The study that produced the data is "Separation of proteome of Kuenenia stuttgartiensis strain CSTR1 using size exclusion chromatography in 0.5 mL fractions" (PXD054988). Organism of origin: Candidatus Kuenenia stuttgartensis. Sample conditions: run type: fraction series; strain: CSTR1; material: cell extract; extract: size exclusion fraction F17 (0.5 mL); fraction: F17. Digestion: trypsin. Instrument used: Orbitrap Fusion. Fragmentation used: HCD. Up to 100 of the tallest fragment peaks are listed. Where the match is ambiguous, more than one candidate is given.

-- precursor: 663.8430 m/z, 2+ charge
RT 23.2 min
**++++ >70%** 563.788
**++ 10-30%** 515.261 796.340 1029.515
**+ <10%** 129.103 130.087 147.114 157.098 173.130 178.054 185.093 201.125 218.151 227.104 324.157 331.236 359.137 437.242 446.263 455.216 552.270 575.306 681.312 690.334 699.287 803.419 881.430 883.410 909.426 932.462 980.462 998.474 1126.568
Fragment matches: 147.114 is y1 | 218.151 is y2 | 331.236 is y3 | 446.263 is y4 | 575.306 is y5 | 690.334 is y6 | 803.419 is y7 | 932.462 is y8 | 1029.515 is y9 | 515.261 is y9²⁺ | 1126.568 is y10 | 563.788 is y10²⁺ | 201.125 is b2 | 881.430 is b8 | 129.103 is y1-H2O | 130.087 is y1-NH3 | 173.130 is a2 | 157.098 is int(SP-CO) | 185.093 is int(SP) | 227.104 is int(PE) | 324.157 is int(PPE) | 437.242 is int(PPEI) | 455.216 is int(PEID) | 552.270 is int(PPEID) | 681.312 is int(PPEIDE) | 699.287 is int(PEIDED)
Sequence: LSPPEIDEDLAK (secure)
Mods: none; Monoisotopic mass: 1325.6715 Da; Precursor mass error: -0.0 ppm; Protein: Trigger factor (tig, Q1PW16); Observed mass: 1325.671 Da